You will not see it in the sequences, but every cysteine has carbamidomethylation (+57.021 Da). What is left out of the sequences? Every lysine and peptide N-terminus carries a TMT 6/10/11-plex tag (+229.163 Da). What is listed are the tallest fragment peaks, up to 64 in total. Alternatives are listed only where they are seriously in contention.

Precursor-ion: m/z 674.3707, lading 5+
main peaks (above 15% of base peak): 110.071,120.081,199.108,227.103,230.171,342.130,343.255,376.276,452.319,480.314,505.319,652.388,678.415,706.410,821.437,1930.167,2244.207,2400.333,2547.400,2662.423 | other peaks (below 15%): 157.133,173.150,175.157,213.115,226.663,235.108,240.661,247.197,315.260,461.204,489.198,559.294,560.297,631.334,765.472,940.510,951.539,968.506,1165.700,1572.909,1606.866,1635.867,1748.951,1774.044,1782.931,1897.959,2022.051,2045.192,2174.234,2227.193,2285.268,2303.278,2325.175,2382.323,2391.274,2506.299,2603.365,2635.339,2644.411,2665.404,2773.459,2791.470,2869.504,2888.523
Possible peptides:
1. LHPEDFPEEDKKTYGEIFEK | secure
Measured neutral mass: 3366.817 Da
Matched peaks: 2400.333: y_14, 480.314: b_2, 821.437: b_5, 343.255: b_1, 342.130: internal PED, 230.171: cleaved tag, 2662.423: y_16, 1930.167: y_10, 2547.400: y_15, 452.319: a_2, 120.081: F immonium, 376.276: y_1, 652.388: y_3, 110.071: H immonium, 199.108: internal PE-28, 678.415: a_4, 227.103: internal PE, 505.319: y_2, 706.410: b_4, 2791.470: y_17, 315.260: a_1, 2303.278: y_13, 2174.234: y_12, 2603.365: b_16, 940.510: a_6, 968.506: b_6, 2773.459: y_17-18, 2888.523: y_18, 951.539: y_6, 240.661: b_2^2, 2045.192: y_11, 765.472: y_4, 2382.323: y_14-18, 489.198: internal PEDF, 2644.411: y_16-18, 1572.909: y_9, 2285.268: y_13-18

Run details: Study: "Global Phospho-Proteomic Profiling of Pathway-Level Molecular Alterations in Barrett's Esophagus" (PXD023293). Source organism: Homo sapiens. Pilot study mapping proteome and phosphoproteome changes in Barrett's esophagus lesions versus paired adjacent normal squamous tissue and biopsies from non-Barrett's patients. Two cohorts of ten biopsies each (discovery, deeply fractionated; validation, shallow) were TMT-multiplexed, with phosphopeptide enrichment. Recorded for this sample: material: esophageal biopsy; multiplexed: Barrett's esophagus, paired adjacent normal and non-Barrett's control biopsies. Proteins were cut into peptides with trypsin. Spectrometer: Q Exactive HF-X. Fragments with a clear isotope pattern were recalculated as singly charged ions.